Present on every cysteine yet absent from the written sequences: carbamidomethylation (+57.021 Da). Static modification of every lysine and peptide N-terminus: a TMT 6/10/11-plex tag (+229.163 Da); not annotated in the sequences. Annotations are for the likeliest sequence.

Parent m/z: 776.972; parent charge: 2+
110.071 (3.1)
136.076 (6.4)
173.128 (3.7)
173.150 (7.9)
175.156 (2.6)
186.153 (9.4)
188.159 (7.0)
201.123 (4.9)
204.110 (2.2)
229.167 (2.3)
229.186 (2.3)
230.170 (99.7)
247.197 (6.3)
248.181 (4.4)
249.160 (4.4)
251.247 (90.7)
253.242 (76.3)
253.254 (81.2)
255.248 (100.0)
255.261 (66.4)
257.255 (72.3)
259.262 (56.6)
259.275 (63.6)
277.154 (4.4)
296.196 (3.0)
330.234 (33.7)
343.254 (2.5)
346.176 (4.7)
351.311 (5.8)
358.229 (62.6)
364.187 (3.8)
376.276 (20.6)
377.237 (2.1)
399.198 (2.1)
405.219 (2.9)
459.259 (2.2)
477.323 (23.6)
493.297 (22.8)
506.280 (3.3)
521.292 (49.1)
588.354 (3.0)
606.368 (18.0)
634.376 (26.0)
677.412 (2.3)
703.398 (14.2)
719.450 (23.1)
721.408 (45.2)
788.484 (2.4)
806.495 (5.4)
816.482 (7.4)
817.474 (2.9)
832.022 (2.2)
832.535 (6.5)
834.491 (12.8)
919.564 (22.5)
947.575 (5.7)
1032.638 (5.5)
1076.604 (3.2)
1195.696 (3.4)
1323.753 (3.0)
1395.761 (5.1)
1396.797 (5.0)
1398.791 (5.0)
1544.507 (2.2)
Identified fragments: imm Y (136.076) | whole tag (230.170) | a1 (330.234) | int YIS-H2O (346.176) | b1 (358.229) | int YIS (364.187) | y1 (376.276) | y2 (477.323) | a2 (493.297) | b2 (521.292) | y3-H2O (588.354) | y3 (606.368) | b3 (634.376) | b4-H2O (703.398) | y4 (719.450) | b4 (721.408) | a5 (806.495) | b5-H2O (816.482) | y5 (832.535) | b5 (834.491) | y6 (919.564) | b6 (947.575)
Hits:
#1 QYISILETK, 99%
Mods: only the fixed ones
Molecular formula: C66[13C]8H123N13[15N]2O20
Monoisotopic mass: 1551.9278 Da
Intensity explained: 41%
Bond coverage: 8 of 8
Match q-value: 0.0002
Residues the ladder does not order: none

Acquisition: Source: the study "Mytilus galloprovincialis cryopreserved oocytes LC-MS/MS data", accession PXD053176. The origin of the sample is Mytilus galloprovincialis. Digested with trypsin. Acquisition instrument: LTQ Orbitrap Elite.